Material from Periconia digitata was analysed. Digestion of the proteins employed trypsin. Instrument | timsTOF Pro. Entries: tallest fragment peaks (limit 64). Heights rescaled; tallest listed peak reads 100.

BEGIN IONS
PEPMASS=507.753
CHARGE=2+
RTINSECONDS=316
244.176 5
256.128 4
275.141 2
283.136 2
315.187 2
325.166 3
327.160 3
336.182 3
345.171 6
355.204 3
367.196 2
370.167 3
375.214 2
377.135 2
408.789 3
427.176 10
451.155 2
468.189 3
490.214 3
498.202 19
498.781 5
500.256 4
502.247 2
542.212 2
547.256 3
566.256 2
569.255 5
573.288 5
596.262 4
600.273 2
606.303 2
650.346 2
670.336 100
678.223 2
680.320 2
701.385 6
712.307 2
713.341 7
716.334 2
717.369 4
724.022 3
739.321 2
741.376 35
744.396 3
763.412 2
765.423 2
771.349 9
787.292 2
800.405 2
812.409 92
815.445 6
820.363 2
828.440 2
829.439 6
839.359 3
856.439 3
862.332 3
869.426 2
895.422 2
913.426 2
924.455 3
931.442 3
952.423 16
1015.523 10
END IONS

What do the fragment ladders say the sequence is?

A neutral mass of 1013.491 Da follows from the precursor at m/z 507.753 with charge 2+.

y series, C-terminal end first, starting from the mass of water plus a proton (19.018):
y(n) 502.247: +483.229 = a gap, not read here
y(n) 573.288: +71.041 = A
y(n) 670.336: +97.048 = P
y(n) 741.376: +71.040 = A
y(n) 812.409: +71.033 = A
Remainder from the last y ion to MH+: 202.09 = a gap that fits A + M, or T + T (order open)

b ions: N-terminus first, starting mass one proton (1.007):
b(n) 345.171: +344.164 = a gap, not read here
b(n) 771.349: +426.178 = a gap, not read here
Last b ion to MH+ minus water: 225.14 = a gap that fits K + P (order open)

Given the precursor mass, the b ion at 771.349 and the y ion at 502.247 break bonds that are 258.09 apart: possibly E + E

From these steps alone: [gap 202.09]AAPA[gap 258.09][gap 225.14].

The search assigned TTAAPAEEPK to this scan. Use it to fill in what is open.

Gap 202.09 -> TT (202.095)
Gap 258.09 -> EE (258.085)
Gap 225.14 -> PK (225.148)
The peptide's calculated mass is 1013.503 Da.

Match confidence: near certain
Marked peaks: 670.336 y6; 812.409 y8; 741.376 y7; 427.176 internal PAEE; 771.349 b8; 345.171 b4; 573.288 y5; 256.128 b3-H2O; 327.160 b4-H2O; 502.247 y4